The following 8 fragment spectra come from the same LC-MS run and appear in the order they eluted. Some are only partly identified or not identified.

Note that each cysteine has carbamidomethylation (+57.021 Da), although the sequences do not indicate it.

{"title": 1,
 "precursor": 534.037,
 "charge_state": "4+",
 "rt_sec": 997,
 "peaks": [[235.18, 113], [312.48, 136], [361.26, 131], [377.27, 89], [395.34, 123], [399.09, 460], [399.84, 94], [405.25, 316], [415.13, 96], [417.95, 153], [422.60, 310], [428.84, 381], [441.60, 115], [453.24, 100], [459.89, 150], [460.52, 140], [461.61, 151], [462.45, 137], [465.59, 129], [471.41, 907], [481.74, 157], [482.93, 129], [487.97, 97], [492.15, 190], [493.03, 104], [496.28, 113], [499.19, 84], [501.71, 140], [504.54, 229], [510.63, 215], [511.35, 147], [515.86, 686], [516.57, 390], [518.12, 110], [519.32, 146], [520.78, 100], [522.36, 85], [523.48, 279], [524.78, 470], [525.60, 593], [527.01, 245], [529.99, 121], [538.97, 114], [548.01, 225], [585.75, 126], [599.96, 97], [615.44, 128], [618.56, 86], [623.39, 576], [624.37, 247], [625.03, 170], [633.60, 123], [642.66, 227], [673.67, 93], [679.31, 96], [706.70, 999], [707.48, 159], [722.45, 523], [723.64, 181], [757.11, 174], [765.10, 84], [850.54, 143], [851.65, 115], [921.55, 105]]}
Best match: unassigned
Neutral mass: 2132.119 Da

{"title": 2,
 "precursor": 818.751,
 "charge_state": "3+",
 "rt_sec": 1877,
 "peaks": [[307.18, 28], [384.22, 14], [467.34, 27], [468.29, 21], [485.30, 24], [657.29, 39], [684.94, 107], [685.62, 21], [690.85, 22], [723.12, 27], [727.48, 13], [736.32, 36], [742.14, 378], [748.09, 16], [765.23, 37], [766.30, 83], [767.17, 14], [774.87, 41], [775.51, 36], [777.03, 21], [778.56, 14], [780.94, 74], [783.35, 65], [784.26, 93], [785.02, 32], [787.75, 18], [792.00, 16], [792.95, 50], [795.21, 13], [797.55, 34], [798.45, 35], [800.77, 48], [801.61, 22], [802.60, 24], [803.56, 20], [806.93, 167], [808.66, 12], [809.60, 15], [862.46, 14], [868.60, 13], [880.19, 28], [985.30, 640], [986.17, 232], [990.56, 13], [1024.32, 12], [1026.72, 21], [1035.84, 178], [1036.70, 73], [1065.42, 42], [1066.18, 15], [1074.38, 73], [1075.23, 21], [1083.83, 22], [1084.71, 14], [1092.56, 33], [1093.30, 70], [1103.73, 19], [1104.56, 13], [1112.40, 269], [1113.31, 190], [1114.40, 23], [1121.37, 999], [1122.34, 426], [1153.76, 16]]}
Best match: none found
Neutral mass: 2453.231 Da

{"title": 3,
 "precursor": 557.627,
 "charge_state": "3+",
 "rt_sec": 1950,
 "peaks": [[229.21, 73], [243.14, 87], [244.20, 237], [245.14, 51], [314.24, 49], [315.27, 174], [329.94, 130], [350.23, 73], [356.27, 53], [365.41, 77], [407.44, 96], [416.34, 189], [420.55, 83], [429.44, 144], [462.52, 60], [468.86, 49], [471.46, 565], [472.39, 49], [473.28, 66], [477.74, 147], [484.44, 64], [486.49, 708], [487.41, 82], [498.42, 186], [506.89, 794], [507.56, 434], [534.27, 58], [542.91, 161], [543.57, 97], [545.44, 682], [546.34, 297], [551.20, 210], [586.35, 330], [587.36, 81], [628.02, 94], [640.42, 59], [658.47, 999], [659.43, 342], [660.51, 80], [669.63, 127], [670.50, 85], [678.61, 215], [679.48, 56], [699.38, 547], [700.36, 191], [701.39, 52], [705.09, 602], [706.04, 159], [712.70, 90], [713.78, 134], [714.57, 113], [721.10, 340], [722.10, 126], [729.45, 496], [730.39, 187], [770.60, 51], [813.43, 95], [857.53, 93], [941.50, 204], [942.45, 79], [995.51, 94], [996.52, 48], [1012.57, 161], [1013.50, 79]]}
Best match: IDEDLLNQALETAPK isolated at M+1 - 0.90
Monoisotopic mass: 1668.8570 Da
Neutral mass: 1669.859 Da (M+1 peak)
Peak assignments:
| m/z | ion |
|---|---|
| 229.21 | b2 |
| 244.20 | y2 |
| 315.27 | y3 |
| 329.94 | y6++ |
| 356.27 | y7-H2O++ |
| 365.41 | y7++ |
| 407.44 | b7++ |
| 416.34 | y4 |
| 429.44 | y8++ |
| 462.52 | b8-H2O++ |
| 471.46 | b8++ |
| 473.28 | b4 |
| 486.49 | y9++ |
| 506.89 | b9++ |
| 542.91 | y10++ |
| 545.44 | y5 |
| 546.34 | y5 isotope |
| 586.35 | b5 |
| 587.36 | b5 isotope |
| 628.02 | b11++ |
| 640.42 | y6-H2O |
| 658.47 | y6 |
| 659.43 | y6 isotope |
| 669.63 | b12-H2O++ |
| 678.61 | b12++ |
| 699.38 | b6 |
| 700.36 | b6 isotope |
| 705.09 | b13-H2O++ |
| 713.78 | b13++ |
| 729.45 | y7 |
| 730.39 | y7 isotope |
| 813.43 | b7 |
| 857.53 | y8 |
| 941.50 | b8 |
| 942.45 | b8 isotope |
| 995.51 | b9-NH3 |
| 996.52 | b9-NH3 isotope |
| 1012.57 | b9 |
| 1013.50 | b9 isotope |

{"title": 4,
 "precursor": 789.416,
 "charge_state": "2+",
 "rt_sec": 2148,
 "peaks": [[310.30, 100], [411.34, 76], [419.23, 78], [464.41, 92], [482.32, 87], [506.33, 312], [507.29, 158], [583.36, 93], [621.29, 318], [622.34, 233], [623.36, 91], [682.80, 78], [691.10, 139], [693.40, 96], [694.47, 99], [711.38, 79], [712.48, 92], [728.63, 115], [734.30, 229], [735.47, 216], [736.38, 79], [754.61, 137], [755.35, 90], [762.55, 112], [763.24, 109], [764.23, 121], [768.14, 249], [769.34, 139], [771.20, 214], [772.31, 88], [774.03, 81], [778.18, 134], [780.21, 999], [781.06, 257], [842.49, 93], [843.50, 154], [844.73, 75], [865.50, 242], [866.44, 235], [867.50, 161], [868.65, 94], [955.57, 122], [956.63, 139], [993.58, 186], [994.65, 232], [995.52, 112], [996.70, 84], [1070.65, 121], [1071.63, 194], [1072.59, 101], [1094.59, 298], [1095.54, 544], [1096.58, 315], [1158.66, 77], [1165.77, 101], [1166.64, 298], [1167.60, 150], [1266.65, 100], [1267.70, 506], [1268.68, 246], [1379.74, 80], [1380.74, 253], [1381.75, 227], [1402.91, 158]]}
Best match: unknown
Neutral mass: 1576.817 Da

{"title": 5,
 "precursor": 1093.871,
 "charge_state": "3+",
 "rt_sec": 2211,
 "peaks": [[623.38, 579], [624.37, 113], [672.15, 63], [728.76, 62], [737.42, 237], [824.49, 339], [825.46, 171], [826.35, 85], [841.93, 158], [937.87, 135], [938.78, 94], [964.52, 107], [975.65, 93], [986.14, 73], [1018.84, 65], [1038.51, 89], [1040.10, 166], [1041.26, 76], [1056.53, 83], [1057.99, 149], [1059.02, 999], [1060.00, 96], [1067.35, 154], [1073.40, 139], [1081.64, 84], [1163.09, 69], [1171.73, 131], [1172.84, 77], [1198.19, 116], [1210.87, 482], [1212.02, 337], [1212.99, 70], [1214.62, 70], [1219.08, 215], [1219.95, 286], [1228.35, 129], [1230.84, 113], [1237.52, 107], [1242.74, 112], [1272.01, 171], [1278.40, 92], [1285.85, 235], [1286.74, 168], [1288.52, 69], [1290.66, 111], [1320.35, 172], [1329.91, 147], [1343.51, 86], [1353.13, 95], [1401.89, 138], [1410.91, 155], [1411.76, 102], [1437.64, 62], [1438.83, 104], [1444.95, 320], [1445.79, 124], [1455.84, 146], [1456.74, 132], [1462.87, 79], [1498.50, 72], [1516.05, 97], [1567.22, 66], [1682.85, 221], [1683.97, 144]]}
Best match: no peptide assigned
Neutral mass: 3278.591 Da

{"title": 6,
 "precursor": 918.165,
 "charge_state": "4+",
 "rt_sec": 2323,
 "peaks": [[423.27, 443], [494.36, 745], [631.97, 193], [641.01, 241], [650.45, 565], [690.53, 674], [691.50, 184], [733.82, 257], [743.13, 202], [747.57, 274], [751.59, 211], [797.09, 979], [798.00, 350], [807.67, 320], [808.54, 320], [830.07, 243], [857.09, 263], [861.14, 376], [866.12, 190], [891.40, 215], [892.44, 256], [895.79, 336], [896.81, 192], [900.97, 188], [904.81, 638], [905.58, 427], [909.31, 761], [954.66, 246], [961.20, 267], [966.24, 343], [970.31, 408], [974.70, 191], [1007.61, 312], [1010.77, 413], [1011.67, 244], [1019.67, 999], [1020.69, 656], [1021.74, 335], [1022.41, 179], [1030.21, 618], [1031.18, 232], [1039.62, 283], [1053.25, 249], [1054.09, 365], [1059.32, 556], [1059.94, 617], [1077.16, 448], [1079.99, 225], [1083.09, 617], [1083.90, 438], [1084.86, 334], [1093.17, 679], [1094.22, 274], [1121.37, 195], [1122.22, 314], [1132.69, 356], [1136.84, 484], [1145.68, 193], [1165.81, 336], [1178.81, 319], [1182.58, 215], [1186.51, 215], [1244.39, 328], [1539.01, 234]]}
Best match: unidentified
Neutral mass: 3668.631 Da

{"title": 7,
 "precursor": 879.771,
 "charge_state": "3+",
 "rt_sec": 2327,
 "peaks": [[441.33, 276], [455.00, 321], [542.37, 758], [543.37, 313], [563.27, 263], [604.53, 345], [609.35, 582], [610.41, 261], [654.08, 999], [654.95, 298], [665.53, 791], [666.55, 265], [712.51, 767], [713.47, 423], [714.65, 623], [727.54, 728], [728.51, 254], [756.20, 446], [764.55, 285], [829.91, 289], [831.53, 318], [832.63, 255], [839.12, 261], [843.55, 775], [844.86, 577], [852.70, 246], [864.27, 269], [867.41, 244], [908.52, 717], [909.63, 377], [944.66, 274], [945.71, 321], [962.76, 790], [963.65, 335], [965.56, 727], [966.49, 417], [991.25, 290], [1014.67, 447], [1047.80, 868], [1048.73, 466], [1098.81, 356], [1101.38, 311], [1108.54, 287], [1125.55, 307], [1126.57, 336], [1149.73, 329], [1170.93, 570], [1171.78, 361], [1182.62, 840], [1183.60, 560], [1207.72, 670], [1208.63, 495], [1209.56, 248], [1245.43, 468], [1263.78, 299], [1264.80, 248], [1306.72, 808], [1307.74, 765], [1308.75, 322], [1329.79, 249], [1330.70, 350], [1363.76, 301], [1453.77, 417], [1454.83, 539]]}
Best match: no confident match
Neutral mass: 2636.291 Da

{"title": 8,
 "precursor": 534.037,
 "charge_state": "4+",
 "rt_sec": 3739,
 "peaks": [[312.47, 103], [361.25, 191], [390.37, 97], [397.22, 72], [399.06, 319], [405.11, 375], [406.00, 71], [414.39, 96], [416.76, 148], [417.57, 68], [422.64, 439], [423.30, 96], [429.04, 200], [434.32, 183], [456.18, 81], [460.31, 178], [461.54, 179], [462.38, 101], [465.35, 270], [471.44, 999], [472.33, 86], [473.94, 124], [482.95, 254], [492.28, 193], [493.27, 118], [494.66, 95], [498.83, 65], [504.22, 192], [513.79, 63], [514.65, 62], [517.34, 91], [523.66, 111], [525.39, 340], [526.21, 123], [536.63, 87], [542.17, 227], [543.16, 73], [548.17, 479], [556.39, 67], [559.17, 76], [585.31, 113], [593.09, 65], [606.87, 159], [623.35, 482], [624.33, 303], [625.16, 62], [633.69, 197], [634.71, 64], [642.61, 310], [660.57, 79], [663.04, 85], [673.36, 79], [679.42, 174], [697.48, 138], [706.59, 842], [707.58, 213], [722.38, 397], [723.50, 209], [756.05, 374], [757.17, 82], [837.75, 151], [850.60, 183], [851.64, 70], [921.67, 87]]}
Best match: no confident match
Neutral mass: 2132.119 Da

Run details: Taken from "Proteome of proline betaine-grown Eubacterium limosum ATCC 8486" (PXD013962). The sample material stems from Eubacterium limosum. The study asks which enzymes let the human gut acetogen Eubacterium limosum demethylate proline betaine to N-methyl proline. Cells grown on defined medium with proline betaine were profiled by proteomics, and the proteomes were compared with lactate-grown cells to find the proline betaine:tetrahydrofolate methyltransferase system. Experimental condition: strain: ATCC 8486; material: cells; medium: defined medium with 50 mM proline betaine; treatment: growth substrate proline betaine. Proteolytic enzyme: trypsin. Instrument of acquisition: Orbitrap Fusion. Fragment masses are of low resolution, good to about 0.5 m/z.